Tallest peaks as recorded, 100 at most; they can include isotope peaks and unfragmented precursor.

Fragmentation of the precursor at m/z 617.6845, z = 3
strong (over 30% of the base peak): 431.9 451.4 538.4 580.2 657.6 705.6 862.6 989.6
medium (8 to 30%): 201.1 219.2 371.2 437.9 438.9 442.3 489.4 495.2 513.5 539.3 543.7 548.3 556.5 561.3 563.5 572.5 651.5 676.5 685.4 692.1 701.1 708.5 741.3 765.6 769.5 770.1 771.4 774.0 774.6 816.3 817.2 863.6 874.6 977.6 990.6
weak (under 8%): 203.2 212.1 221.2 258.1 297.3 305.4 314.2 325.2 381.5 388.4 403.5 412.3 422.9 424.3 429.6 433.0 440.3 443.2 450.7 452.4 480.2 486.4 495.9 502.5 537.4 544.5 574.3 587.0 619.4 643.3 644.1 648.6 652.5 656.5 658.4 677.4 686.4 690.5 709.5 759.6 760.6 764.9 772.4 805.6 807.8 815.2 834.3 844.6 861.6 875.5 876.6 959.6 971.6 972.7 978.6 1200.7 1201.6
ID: (ac)-AAEGAK(itraq8)DPGGLSK(itraq8), very high
PTMs: acetylation on the N-terminus, an iTRAQ 8-plex tag on K6 and an iTRAQ 8-plex tag on K13
Formula: C66[13C]14H135N21[15N]2O26
Calculated monoisotopic mass: 1850.0359 Da
Matched intensity: 71%
Neutral mass: 1850.032 Da
Ion assignments: 451.4 is y1 +K(itraq8) | 538.4 is y2 +S | 651.5 is y3 +L | 708.5 is y4 +G | 765.6 is y5 +G | 862.6 is y6 +P | 431.9 is y6++ | 977.6 is y7 +D | 489.4 is y7++ | 705.6 is y8++ +K(itraq8) | 741.3 is y9++ +A | 769.5 is y10++ +G | 513.5 is y10+++ | 556.5 is y11+++ +E | 580.2 is y12+++ +A | 314.2 is b3 +(ac)-AAE | 371.2 is b4 +G | 442.3 is b5 +A | 874.6 is b6 +K(itraq8) | 437.9 is b6++ | 989.6 is b7 +D | 495.2 is b7++ | 572.5 is b9++ +PG | 1200.7 is b10 +G | 657.6 is b11++ +L | 701.1 is b12++ +S | 690.5 is y4-H2O | 844.6 is y6-H2O | 424.3 is b5-H2O | 971.6 is b7-H2O | 563.5 is b9-H2O++ | 692.1 is b12-H2O++ | 443.2 is b5 isotope | 452.4 is y1 isotope | 539.3 is y2 isotope | 652.5 is y3 isotope | 709.5 is y4 isotope | 863.6 is y6 isotope | 875.5 is b6 isotope | 972.7 is b7-H2O isotope | 978.6 is y7 isotope | 990.6 is b7 isotope | 1201.6 is b10 isotope

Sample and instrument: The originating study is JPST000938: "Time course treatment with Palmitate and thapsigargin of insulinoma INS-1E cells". The sample derives from Rattus rattus. The digestion used trypsin. How were the spectra acquired? On LTQ Orbitrap Velos, using CID. The fragment scans are low resolution (about ±0.5 m/z).